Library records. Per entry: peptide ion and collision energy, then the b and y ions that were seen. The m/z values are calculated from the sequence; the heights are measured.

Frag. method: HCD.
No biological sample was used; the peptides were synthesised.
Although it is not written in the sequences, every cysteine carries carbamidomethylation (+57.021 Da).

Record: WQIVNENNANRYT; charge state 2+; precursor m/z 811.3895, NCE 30
120.07 20 y1
283.13 60 y2
315.15 270 b2
428.23 739 b3
439.23 140 y3
527.30 100 b4
553.27 210 y4
624.31 230 y5
641.34 20 b5
670.33 30 b11^2
738.35 210 y6
770.38 40 b6
852.40 390 y7
981.44 310 y8
1069.51 10 b9
1095.48 999 y9
1194.55 849 y10
1339.65 30 b11

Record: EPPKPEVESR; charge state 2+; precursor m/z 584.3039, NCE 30
175.12 60 y1
227.10 70 b2
262.15 190 y2
358.68 20 y6^2
391.19 30 y3
422.73 20 y7^2
471.26 170 y8^2
490.26 50 y4
519.78 639 y9^2
619.30 30 y5
716.36 999 y6
844.45 90 y7
941.51 420 y8

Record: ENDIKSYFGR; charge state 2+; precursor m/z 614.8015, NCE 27
175.12 50 y1
232.14 100 y2
244.09 50 b2
359.12 549 b3
379.21 250 y3
435.75 250 y7^2
472.20 150 b4
493.26 200 y8^2
542.27 250 y4
550.28 300 y9^2
629.30 999 y5
757.40 899 y6
870.48 200 y7
985.51 150 y8

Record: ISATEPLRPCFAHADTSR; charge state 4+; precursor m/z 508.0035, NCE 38
175.12 260 y1
201.12 100 b2
343.66 100 y6^2
363.20 270 y3
478.23 70 y4
509.92 160 y13^3
549.26 220 y5
552.94 40 y14^3
581.26 30 y10^2
586.62 40 y15^3
610.30 50 y16^3
659.31 60 y11^2
686.32 160 y6
715.85 70 y12^2
757.36 60 y7
764.38 999 y13^2
828.90 210 y14^2
879.42 290 y15^2
904.43 30 y8
914.94 20 y16^2
1064.46 20 y9
1161.51 110 y10

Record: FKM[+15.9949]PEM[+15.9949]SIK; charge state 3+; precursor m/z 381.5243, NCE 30
147.11 759 y1
212.11 40 b3^2
260.20 200 y2
276.17 999 b2
325.15 90 b5^2
347.23 320 y3
360.68 250 y6^2
423.21 260 b3
442.19 20 b7^2
494.26 430 y4
498.25 450 y8^2
520.26 30 b4
623.31 120 y5
649.30 40 b5
720.36 709 y6
867.40 80 y7

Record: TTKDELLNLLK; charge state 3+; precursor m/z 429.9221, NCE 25
147.11 170 y1
203.10 60 b2
244.17 30 y4^2
260.20 240 y2
288.14 40 b5^2
300.71 110 y5^2
344.68 70 b6^2
357.25 20 y6^2
373.28 190 y3
401.22 20 b7^2
446.22 60 b4
458.24 20 b8^2
487.32 999 y4
514.78 20 b9^2
543.33 230 y9^2
575.27 460 b5
593.86 340 y10^2
600.41 729 y5
688.35 599 b6
713.49 50 y6
801.44 50 b7
842.53 30 y7
915.48 40 b8
957.56 90 y8
1028.56 10 b9

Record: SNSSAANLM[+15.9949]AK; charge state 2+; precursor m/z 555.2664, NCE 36
147.11 100 y1
202.08 999 b2
218.15 170 y2
289.11 170 b3
365.19 400 y3
447.18 10 b5
478.27 210 y4
592.31 280 y5
663.35 480 y6
734.39 340 y7
821.42 200 y8
908.45 220 y9

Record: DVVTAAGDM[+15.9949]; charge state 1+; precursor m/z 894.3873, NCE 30
166.05 560 y1
215.10 459 b2
281.08 560 y2
314.17 408 b3
338.10 632 y3
409.14 999 y4
415.22 275 b4
480.18 459 y5
486.26 245 b5
557.29 265 b6
581.22 296 y6

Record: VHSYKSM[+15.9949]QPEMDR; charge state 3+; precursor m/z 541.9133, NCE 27
175.12 80 y1
237.13 440 b2
324.14 30 y5^2
324.17 20 b3
421.19 20 y3
425.20 10 b7^2
487.23 10 b4
489.23 20 b8^2
537.76 20 b9^2
550.23 20 y4
569.26 80 y9^2
602.28 20 b10^2
647.28 250 y5
650.79 70 y10^2
694.30 999 y11^2
725.31 20 b12^2
762.83 50 y12^2
775.34 40 y6
922.38 20 y7
977.45 10 b8
1009.41 60 y8

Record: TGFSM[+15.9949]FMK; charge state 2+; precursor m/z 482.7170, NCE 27
147.11 200 y1
159.08 460 b2
278.15 110 y2
306.14 80 b3
393.18 20 b4
403.68 330 y6^2
425.22 100 y3
432.19 40 y7^2
572.26 150 y4
659.29 999 y5
687.28 20 b6
806.36 729 y6
818.32 10 b7
863.38 679 y7

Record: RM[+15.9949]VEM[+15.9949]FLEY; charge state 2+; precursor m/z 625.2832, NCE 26
182.08 340 y1
311.12 140 y2
340.15 250 b5^2
403.21 30 b3
413.68 240 b6^2
424.21 30 y3
470.22 250 b7^2
532.25 60 b4
534.75 150 b8^2
571.28 10 y4
679.29 450 b5
826.36 999 b6
939.44 729 b7
1068.49 450 b8

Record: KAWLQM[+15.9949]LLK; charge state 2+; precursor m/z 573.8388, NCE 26
147.11 422 y1
200.14 295 b2
260.20 183 y2
373.28 56 y3
386.22 183 b3
387.70 253 b6^2
444.24 84 b7^2
474.27 141 y7^2
499.30 197 b4
500.79 28 b8^2
509.79 28 y8^2
520.32 127 y4
627.36 84 b5
648.37 324 y5
761.46 408 y6
774.40 141 b6
887.48 324 b7
947.54 999 y7
1000.56 394 b8
1018.58 971 y8

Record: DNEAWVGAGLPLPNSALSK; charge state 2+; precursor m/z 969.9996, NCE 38
147.11 30 y1
230.08 370 b2
234.14 100 y2
347.23 80 y3
359.12 480 b3
418.27 70 y4
430.16 340 b4
505.30 100 y5
616.24 160 b5
619.34 40 y6
715.30 70 b6
716.39 999 y7
829.48 60 y8
926.53 519 y9
1039.61 40 y10
1096.64 90 y11
1167.67 20 y12
1224.69 150 y13
1323.76 50 y14

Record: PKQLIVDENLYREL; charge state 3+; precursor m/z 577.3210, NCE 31
132.10 130 y1
226.15 110 b2
234.15 20 b4^2
290.66 20 y4^2
290.69 60 b5^2
347.20 20 y5^2
354.21 90 b3
397.74 150 b7^2
417.25 240 y3
462.26 30 b8^2
467.30 190 b4
519.28 90 b9^2
575.83 20 b10^2
580.31 999 y4
580.38 130 b5
679.45 130 b6
693.39 400 y5
794.48 80 b7
799.93 30 b13^2
807.44 340 y6
923.52 80 b8
936.48 130 y7
1037.56 90 b9
1051.51 220 y8
1150.57 70 y9